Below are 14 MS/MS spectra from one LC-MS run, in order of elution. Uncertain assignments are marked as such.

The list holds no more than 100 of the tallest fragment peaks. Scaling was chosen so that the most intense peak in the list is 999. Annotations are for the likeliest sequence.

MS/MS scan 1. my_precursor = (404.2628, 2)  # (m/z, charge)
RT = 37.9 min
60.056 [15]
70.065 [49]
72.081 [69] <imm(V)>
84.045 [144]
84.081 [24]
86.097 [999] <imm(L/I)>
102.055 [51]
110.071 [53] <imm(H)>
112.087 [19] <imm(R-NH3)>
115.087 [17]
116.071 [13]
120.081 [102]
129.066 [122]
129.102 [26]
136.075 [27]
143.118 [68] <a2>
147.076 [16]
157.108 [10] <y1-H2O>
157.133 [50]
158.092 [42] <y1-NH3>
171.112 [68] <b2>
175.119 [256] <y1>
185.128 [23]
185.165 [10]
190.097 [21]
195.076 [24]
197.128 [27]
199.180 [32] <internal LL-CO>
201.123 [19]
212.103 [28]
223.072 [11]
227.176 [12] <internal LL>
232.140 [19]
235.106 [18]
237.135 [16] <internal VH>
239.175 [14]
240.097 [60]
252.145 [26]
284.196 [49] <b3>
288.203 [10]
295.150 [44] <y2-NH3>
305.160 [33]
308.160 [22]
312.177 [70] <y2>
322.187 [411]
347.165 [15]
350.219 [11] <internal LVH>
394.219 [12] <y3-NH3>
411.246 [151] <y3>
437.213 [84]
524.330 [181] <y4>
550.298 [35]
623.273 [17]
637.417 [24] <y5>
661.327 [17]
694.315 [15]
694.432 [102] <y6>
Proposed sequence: LGLLVHR
Probability: 0.99
Modifications: none
Error: -2.0 ppm
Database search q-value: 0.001
Order not shown by the fragments: none

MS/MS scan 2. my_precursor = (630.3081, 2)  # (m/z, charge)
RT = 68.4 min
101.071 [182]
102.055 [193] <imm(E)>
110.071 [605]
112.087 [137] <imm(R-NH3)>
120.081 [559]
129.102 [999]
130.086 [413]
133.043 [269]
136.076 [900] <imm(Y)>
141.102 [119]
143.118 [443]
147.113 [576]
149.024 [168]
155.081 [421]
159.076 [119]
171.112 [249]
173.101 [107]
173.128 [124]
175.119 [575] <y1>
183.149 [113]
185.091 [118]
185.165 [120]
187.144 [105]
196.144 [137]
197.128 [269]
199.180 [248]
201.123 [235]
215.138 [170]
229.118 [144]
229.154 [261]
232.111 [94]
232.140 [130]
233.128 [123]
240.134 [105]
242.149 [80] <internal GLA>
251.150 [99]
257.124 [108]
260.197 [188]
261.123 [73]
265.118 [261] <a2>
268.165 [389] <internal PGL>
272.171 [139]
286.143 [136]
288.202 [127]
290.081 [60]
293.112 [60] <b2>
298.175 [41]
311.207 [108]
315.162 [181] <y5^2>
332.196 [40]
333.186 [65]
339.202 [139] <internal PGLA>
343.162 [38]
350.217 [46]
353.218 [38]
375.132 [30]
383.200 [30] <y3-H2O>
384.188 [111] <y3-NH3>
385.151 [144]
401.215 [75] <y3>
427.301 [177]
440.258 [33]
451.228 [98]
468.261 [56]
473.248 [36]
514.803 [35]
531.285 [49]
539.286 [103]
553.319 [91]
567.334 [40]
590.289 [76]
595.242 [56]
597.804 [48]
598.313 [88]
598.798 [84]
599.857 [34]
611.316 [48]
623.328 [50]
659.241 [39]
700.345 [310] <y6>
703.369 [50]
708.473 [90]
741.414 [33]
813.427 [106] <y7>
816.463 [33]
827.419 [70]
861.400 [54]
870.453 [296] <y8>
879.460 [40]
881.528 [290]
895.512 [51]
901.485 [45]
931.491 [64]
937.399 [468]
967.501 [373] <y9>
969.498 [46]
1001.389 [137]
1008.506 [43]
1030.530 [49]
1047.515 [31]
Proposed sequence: YEPGLAPMPER
Probability: 0.99
Modifications: none
Error: +0.0 ppm
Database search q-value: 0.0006
Order not shown by the fragments: Y1-E2, P7-M8, P9-E10

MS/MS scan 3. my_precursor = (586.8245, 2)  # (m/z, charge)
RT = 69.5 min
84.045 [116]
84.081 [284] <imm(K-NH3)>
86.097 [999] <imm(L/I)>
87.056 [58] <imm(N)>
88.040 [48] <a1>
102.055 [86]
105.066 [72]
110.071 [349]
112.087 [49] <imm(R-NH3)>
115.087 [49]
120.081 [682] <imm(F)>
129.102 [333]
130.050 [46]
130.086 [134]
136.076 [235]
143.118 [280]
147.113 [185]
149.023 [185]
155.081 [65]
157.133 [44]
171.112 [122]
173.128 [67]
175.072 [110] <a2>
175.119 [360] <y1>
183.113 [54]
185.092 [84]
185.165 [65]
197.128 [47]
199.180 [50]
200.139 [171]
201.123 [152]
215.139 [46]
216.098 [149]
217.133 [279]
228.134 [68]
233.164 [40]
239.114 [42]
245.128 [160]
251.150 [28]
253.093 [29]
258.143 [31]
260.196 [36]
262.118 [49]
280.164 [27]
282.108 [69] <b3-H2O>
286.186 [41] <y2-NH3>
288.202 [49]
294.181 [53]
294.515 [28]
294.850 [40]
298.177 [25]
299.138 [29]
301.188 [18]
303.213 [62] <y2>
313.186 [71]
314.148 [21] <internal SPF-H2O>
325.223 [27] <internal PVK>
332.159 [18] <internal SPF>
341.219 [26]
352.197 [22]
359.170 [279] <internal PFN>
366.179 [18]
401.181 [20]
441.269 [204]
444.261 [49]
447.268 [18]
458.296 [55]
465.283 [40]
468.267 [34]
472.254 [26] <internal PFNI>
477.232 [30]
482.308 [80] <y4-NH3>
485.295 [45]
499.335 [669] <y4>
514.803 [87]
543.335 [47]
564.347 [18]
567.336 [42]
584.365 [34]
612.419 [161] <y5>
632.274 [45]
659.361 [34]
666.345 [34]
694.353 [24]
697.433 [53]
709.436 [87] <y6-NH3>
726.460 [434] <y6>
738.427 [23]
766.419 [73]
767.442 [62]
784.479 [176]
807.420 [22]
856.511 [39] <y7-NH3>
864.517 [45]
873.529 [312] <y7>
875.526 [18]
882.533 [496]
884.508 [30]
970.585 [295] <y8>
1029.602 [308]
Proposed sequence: DSPFNIPVKR
Probability: 0.99
Modifications: none
Error: -0.4 ppm
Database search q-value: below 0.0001
Order not shown by the fragments: D1-S2, P7-V8

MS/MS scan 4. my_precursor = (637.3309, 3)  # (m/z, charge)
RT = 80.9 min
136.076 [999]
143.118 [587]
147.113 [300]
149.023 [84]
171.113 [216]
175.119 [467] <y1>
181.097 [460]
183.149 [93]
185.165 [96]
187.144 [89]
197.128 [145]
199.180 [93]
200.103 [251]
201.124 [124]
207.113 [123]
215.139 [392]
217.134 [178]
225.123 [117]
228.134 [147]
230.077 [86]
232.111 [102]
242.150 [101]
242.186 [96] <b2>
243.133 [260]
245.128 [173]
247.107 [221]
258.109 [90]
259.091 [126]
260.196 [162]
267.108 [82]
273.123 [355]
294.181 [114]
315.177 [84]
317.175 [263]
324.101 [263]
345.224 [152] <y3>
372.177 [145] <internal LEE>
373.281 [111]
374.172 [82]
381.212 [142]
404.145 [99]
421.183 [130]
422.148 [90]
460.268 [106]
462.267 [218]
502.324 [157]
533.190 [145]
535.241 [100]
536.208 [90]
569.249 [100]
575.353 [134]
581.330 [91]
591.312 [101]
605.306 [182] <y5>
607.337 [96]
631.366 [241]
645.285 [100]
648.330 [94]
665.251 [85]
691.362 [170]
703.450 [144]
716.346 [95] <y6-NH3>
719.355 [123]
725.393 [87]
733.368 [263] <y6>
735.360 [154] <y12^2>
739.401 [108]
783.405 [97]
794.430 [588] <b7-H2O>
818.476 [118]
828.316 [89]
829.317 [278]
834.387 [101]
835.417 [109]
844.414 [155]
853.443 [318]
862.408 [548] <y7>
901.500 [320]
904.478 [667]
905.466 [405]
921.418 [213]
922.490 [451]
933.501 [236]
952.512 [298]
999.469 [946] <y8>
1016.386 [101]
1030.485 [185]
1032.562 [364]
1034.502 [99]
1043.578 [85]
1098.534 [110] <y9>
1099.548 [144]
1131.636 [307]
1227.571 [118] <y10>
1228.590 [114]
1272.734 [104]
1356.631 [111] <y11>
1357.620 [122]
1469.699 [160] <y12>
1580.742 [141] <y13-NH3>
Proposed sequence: LKAQLEEVHEQMEGLR
Probability: 0.99
Modifications: none
Error: -1.0 ppm
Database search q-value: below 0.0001
Order not shown by the fragments: L1-K2, A3-Q4, M12-E13, G14-L15
Probable co-eluting peptide: YC(cam)EDNVVVDDKLVTSR (3+, m/z 637.97): b2 324.101, y4 462.267, y5 575.353, y6 703.450, y7 818.476, y8 933.501, y9 1032.562, y10 1131.636

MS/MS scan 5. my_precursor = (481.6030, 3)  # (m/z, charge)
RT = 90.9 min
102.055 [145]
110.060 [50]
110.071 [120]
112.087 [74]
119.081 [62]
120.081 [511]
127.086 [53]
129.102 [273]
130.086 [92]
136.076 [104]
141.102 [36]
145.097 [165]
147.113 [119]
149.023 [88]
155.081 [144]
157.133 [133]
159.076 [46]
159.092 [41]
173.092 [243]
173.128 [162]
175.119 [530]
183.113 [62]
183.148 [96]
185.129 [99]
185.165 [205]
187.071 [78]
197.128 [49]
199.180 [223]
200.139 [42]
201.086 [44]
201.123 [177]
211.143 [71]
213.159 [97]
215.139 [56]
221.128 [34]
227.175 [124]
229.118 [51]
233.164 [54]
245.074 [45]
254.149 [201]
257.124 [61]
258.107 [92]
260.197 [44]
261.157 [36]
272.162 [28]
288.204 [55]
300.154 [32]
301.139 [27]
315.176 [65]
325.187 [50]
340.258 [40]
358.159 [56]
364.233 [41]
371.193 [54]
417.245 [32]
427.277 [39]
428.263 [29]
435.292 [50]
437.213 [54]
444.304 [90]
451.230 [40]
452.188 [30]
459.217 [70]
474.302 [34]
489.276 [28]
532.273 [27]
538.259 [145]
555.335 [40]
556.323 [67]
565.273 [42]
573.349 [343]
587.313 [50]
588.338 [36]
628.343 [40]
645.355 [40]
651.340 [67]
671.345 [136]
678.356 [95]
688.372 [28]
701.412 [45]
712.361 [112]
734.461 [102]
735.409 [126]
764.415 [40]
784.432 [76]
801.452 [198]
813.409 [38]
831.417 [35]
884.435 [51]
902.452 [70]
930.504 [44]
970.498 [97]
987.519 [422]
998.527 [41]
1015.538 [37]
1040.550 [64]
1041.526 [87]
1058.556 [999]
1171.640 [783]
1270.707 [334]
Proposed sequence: none found

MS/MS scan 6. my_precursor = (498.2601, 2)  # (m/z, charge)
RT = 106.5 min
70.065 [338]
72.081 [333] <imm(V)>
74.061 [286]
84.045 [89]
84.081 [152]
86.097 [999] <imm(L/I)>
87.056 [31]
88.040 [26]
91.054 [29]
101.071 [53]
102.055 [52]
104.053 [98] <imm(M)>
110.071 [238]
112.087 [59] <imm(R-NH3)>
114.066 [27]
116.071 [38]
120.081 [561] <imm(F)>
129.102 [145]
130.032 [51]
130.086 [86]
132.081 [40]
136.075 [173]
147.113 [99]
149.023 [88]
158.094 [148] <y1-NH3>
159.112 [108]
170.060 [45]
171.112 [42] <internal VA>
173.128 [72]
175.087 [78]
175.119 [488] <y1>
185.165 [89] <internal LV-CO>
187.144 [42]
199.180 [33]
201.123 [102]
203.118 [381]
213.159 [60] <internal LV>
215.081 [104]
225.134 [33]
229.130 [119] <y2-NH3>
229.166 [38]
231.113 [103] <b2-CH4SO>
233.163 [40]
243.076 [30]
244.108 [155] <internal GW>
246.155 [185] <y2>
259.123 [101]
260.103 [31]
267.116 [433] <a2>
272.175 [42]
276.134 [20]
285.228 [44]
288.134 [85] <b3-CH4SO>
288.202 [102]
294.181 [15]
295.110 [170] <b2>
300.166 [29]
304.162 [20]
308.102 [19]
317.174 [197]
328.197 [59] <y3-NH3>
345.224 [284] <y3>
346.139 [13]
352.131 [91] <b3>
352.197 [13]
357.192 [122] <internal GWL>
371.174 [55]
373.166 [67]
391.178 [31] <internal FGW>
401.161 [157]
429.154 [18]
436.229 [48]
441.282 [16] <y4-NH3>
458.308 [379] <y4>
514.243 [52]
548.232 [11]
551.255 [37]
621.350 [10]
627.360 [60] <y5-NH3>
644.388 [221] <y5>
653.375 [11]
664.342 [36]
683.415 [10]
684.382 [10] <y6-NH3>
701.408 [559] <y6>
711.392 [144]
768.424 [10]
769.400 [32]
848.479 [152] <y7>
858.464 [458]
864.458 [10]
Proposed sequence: M(ox)FGWLVAR
Probability: 0.99
Modifications: oxidation on M1
Error: -0.2 ppm
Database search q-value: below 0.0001
Order not shown by the fragments: none

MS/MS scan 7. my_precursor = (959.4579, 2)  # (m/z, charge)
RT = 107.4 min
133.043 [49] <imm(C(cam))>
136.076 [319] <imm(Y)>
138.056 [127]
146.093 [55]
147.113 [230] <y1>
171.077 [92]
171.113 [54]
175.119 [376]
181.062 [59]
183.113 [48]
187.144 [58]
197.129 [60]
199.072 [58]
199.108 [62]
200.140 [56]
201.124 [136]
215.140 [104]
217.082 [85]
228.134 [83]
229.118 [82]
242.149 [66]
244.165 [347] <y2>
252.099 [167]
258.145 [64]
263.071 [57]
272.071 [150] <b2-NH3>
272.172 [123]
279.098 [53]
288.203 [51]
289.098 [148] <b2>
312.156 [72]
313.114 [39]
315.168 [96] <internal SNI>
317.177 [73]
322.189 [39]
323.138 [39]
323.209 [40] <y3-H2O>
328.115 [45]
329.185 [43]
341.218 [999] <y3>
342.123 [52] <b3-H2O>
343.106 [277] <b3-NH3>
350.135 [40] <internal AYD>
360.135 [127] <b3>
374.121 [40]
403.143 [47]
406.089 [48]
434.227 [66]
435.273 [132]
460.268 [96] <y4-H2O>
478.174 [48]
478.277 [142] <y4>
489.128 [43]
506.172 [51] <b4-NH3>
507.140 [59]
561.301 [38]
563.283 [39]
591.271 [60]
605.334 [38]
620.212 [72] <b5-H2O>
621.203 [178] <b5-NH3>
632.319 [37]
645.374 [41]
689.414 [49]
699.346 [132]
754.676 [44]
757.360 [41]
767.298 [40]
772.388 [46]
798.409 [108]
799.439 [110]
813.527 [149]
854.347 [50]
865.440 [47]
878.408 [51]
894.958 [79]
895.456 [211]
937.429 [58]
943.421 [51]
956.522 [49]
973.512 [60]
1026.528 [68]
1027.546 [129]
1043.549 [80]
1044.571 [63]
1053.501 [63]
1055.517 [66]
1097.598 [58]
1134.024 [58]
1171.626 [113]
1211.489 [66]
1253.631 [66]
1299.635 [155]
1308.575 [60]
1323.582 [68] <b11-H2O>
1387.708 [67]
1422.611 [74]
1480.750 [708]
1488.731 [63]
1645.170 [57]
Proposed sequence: QC(cam)AYDFESNIIVHPPK
Probability: 0.90
Modifications: carbamidomethylation on C2
Error: -4.1 ppm
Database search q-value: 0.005
Order not shown by the fragments: Q1-C2, Y4-V12

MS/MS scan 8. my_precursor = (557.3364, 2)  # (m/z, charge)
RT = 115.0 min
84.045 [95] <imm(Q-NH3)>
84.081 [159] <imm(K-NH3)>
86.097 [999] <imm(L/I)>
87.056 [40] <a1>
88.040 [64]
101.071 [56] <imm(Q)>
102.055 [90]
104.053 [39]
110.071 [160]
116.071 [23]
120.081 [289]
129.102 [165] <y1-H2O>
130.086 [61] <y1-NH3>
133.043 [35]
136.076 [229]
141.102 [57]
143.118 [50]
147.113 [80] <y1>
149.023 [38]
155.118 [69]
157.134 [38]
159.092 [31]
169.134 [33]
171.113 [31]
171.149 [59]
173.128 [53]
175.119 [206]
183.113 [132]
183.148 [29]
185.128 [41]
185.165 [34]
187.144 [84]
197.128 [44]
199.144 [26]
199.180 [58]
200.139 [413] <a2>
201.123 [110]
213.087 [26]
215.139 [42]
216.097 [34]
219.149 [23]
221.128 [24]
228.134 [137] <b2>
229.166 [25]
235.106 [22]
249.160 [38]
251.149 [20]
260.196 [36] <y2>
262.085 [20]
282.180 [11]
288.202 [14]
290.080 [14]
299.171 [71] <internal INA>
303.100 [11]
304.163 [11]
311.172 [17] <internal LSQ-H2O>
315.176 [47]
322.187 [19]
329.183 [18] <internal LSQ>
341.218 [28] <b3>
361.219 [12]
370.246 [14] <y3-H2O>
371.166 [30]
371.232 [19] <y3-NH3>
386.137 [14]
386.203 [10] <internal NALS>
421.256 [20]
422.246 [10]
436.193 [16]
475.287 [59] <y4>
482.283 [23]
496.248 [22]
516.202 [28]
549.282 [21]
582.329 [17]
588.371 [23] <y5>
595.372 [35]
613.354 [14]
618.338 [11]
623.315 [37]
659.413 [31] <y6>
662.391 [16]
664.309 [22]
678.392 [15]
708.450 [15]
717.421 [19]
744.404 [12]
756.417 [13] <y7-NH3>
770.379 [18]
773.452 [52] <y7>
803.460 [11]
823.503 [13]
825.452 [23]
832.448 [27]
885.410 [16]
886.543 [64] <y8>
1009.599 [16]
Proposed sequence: NIINALSQLK
Probability: 0.99
Modifications: none
Error: +2.6 ppm
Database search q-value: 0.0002
Order not shown by the fragments: N1-I2, S7-Q8

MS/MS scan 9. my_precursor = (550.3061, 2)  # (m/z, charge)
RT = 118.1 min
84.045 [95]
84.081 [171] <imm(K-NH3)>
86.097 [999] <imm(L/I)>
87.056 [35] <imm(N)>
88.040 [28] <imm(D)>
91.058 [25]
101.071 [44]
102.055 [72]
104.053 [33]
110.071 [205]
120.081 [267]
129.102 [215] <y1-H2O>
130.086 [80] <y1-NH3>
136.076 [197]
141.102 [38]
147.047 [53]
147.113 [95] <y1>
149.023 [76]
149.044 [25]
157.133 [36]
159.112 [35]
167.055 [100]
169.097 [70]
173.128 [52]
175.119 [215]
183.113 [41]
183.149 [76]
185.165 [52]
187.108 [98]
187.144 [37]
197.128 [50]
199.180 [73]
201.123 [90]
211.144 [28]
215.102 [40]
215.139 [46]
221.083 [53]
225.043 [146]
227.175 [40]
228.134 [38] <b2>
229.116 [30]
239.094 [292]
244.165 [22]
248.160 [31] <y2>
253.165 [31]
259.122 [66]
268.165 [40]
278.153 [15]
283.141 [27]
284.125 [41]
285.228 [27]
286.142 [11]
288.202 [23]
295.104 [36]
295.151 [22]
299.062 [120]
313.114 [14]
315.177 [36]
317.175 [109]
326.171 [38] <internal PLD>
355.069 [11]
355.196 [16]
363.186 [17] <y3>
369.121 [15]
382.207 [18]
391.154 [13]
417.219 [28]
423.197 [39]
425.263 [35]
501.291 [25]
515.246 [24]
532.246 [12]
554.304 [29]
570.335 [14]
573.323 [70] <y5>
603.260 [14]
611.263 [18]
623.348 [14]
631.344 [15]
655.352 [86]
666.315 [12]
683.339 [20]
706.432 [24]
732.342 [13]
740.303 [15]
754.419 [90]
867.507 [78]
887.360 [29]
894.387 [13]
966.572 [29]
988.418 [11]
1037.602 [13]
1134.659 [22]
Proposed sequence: INWLPLDTK
Probability: 0.90
Modifications: none
Error: -8.8 ppm
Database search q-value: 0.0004
Order not shown by the fragments: I1-N2, W3-L4, P5-L6

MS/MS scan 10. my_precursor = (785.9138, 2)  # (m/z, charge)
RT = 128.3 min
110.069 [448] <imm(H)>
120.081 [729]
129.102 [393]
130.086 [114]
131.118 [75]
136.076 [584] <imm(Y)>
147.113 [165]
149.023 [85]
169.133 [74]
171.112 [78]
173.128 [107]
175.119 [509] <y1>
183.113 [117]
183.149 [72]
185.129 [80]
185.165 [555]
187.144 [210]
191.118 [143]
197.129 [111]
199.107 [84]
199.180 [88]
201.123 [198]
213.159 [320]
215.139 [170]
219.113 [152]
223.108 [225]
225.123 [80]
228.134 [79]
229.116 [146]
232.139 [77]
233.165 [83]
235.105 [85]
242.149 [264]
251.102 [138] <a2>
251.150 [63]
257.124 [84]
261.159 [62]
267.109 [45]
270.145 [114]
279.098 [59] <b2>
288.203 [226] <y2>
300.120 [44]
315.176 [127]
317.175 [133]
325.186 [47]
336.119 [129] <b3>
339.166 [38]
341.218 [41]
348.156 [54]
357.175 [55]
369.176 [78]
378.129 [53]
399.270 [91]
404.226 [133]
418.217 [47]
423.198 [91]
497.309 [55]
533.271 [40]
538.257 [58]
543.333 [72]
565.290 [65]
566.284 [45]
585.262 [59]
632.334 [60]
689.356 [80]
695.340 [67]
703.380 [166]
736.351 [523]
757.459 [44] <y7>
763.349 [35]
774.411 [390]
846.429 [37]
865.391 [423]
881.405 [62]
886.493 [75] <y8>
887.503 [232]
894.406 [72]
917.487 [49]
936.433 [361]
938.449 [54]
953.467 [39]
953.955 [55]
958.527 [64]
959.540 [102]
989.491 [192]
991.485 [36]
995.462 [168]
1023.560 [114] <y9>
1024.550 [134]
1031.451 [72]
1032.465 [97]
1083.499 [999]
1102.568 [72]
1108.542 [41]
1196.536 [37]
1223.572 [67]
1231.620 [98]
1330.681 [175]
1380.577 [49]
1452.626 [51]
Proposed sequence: DYGVLHEELGVALR
Probability: 0.99
Modifications: none
Error: -1.3 ppm
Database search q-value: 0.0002
Order not shown by the fragments: D1-Y2, V4-L5, E8-A12

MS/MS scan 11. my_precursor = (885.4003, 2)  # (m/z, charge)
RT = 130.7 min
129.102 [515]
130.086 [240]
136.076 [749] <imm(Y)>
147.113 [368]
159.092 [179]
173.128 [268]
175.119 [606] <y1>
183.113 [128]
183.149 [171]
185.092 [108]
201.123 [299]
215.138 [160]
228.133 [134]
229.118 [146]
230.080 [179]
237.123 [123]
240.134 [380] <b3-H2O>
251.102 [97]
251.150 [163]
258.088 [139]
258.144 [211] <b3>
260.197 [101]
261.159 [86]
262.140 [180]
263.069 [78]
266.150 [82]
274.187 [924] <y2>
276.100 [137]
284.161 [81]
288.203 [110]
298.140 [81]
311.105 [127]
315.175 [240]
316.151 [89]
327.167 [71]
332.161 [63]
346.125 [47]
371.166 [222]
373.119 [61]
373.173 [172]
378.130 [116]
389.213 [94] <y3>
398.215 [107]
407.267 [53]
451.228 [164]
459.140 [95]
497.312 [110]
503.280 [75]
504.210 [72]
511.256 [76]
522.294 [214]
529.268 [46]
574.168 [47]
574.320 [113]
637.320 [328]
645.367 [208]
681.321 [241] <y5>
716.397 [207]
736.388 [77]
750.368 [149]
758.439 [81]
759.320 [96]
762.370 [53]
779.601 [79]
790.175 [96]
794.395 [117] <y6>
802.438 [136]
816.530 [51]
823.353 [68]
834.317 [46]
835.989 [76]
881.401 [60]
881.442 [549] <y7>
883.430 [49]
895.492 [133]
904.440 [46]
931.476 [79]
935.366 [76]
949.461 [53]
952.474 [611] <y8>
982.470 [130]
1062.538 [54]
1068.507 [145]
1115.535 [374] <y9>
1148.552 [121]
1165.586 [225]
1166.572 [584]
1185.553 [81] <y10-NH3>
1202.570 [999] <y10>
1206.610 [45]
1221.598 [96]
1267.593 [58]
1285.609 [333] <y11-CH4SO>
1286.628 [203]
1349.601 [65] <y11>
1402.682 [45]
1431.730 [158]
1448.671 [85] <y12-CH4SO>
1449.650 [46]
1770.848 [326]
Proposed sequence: GSLYM(ox)SYASIYEDVR
Probability: 0.90
Modifications: oxidation on M5
Error: -6.6 ppm
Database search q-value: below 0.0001
Order not shown by the fragments: G1-L3, Y11-E12

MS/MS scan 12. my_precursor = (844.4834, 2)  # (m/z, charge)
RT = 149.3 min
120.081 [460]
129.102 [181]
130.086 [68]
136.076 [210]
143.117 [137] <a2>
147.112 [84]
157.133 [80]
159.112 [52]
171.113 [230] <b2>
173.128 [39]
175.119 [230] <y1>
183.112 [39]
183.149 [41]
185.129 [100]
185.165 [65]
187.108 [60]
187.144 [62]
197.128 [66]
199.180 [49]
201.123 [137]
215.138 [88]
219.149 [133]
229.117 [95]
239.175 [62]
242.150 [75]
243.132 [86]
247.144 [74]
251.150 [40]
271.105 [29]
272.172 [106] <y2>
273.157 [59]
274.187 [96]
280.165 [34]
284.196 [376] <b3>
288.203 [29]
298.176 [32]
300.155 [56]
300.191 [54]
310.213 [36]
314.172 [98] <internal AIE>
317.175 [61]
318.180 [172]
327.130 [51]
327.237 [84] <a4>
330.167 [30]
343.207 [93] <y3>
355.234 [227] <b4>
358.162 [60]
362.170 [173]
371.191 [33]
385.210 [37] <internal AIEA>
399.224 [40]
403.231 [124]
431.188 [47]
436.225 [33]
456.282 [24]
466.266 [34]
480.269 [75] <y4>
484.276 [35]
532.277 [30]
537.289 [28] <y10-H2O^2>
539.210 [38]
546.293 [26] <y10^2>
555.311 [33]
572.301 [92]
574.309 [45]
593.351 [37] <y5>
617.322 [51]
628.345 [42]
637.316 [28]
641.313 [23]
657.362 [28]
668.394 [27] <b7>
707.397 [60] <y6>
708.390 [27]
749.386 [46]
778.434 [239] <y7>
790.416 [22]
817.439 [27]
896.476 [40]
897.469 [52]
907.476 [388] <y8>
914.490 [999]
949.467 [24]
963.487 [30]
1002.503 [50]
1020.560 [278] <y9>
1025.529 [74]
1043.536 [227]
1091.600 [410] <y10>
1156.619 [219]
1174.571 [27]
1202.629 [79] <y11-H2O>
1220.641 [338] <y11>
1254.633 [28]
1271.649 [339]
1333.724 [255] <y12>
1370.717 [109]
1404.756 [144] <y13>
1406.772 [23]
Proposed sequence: GLLAIEAIEANLHAPR
Probability: 0.90
Modifications: none
Error: +6.2 ppm
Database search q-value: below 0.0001
Order not shown by the fragments: G1-L2

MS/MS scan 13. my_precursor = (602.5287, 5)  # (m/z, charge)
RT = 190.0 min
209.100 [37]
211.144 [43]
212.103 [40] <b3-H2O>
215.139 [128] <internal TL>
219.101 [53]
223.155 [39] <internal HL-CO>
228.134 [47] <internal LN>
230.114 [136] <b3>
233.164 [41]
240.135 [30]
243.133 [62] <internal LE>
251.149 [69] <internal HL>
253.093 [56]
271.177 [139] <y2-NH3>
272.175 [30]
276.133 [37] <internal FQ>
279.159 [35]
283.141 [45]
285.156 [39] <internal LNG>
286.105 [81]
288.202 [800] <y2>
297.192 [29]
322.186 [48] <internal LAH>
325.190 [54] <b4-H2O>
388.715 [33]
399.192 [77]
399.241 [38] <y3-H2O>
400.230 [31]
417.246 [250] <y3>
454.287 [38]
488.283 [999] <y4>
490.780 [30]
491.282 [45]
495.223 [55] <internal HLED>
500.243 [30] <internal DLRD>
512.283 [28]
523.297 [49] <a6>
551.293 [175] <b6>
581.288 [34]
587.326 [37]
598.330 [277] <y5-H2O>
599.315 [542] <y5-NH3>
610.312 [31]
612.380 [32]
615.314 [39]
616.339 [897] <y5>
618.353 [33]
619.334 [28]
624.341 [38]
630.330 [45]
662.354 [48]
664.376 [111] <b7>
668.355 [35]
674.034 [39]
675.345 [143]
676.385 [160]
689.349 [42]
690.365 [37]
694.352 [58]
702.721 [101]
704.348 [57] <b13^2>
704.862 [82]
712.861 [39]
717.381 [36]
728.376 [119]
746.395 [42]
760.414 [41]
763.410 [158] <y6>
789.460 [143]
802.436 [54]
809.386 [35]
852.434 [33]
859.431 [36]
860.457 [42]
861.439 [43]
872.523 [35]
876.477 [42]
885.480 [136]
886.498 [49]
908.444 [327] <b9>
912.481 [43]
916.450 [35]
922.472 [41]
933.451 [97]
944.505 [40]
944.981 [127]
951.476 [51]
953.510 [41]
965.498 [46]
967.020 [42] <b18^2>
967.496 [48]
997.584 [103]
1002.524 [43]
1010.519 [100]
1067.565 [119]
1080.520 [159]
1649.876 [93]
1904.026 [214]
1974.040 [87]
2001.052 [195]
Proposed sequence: AGTLAHLEDLRDDKLNGIISLFQAEIR
Probability: 0.90
Modifications: none
Error: -0.7 ppm
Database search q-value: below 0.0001
Order not shown by the fragments: A1-T3, L4-H6, E8-D9, L10-D13, K14-I18, I19-L21, I26-R27

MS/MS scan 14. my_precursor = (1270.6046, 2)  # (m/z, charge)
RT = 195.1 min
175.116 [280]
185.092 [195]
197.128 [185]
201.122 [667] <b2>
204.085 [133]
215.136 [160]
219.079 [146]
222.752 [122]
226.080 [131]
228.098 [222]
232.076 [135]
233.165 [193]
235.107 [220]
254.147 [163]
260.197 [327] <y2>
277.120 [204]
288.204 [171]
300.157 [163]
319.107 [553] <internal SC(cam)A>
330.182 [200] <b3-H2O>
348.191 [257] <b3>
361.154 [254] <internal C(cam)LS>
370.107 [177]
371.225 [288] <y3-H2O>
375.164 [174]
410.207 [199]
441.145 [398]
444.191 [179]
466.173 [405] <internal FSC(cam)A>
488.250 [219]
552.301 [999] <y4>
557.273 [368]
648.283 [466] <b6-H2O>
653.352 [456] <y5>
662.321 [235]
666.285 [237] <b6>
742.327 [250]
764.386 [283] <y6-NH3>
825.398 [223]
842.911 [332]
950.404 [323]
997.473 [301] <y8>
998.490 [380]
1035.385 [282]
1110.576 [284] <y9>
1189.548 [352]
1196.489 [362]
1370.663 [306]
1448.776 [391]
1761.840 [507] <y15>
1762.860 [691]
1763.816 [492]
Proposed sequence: SLFSC(cam)AIGTSFVC(cam)LSEQTYELK
Probability: 0.90
Modifications: carbamidomethylation on C5 and carbamidomethylation on C13
Error: -1.1 ppm
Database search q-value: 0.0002
Order not shown by the fragments: S1-L2, S4-A6, G8-C13, S15-Q17, Y19-E20, L21-K22

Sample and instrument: The specimen is from Schistosoma mansoni. Recorded for this sample: material: male posterior third (back end); time: adult, 45 days after mouse infection; sex: male. The digest was prepared with trypsin.